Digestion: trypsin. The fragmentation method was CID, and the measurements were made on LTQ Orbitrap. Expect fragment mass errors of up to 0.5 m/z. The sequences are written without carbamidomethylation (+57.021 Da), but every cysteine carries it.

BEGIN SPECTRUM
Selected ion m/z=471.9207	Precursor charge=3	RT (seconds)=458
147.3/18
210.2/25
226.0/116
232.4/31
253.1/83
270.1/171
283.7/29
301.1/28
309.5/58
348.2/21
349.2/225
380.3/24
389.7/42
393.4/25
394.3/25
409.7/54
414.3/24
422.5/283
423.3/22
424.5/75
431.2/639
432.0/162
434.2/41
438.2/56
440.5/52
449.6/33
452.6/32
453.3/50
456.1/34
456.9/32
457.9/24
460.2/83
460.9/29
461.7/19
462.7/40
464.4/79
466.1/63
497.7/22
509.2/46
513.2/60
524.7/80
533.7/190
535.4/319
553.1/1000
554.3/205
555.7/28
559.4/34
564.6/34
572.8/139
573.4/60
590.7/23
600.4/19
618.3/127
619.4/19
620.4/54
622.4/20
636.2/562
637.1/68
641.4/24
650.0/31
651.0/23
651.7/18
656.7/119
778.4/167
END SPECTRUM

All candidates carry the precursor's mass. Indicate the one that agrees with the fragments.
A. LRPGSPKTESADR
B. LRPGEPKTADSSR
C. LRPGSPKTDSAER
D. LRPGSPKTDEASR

B. Tally of matched b and y ions: 7 for A, 18 for B, 9 for C and 8 for D.

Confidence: confident
Explained peaks:
349.2  y3
535.4  y5
636.2  y6
431.2  y8++
572.8  y11++
270.1  b2
553.1  b5
778.4  b7
533.7  b10++
620.4  b12++
618.3  y6-H2O
253.1  b2-NH3
554.3  b5 M+1
619.4  y6-H2O M+1
637.1  y6 M+1